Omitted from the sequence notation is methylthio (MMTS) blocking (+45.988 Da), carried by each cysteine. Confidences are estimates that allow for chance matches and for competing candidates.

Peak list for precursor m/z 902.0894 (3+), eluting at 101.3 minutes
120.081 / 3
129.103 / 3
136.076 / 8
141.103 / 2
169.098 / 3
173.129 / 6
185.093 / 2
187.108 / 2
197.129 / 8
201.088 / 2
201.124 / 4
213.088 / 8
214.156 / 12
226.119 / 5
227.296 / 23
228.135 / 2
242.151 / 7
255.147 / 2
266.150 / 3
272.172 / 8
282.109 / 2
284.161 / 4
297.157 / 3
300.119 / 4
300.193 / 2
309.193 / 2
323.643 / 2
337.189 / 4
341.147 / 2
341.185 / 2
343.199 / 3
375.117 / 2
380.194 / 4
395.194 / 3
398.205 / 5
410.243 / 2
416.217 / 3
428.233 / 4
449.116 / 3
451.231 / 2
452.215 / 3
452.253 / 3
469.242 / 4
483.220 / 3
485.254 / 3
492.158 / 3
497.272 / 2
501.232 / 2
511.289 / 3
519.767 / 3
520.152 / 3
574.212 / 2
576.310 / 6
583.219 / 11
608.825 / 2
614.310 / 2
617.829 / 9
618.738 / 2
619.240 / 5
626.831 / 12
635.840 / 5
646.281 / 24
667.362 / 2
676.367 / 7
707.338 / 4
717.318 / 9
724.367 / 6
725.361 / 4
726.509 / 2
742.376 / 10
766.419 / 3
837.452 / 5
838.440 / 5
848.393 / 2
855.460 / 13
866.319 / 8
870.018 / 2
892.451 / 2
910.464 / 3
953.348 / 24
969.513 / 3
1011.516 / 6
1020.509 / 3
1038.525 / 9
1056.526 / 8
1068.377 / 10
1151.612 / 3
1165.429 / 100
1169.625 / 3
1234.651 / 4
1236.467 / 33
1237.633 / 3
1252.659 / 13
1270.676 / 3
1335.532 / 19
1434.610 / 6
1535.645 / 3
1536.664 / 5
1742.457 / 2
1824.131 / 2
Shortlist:
1. QITSGPSAIGGSITVVAPDSCAPCQPR (0.99)
Molecular formula: C111H186N32O38S4; Error: -0.9 ppm; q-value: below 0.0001
Assignments: 141.103: internal-AP-CO, 169.098: internal-AP, 173.129: internal-SI-CO, 185.093: internal-PS, 201.124: internal-SI, 213.088: internal-PD, 214.156: a2, 226.119: internal-QP, 228.135: internal-IGG, 242.151: b2, 255.147: y2-NH3, 272.172: y2, 282.109: internal-PDS-H2O, 300.119: internal-PDS, 300.193: internal-TVV, 323.643: y5²⁺, 343.199: b3, 375.117: internal-PCQ, 449.116: internal-PDSC, 469.242: b5-H2O, 520.152: internal-PDSCA, 574.212: y10-H2O²⁺, 583.219: y10²⁺, 618.738: y11²⁺, 646.281: y5, 717.318: y6, 724.367: b8-H2O, 742.376: b8, 837.452: b9-H2O, 838.440: b9-NH3, 855.460: b9, 866.319: y7, 953.348: y8, 1038.525: b12-H2O, 1056.526: b12, 1068.377: y9, 1151.612: b13-H2O, 1165.429: y10, 1169.625: b13, 1236.467: y11, 1252.659: b14-H2O, 1270.676: b14, 1335.532: y12, 1434.610: y13, 1535.645: y14

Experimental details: Derived from Arabidopsis thaliana. The sample: strain: Col-0; material: seedlings, 7-day-old; extract: streptavidin pull-down of biotinylated proteins, on-bead trypsin digest. Peptides were generated by digestion with trypsin. The instrument in this experiment was Orbitrap Exploris 480; ions were fragmented by HCD.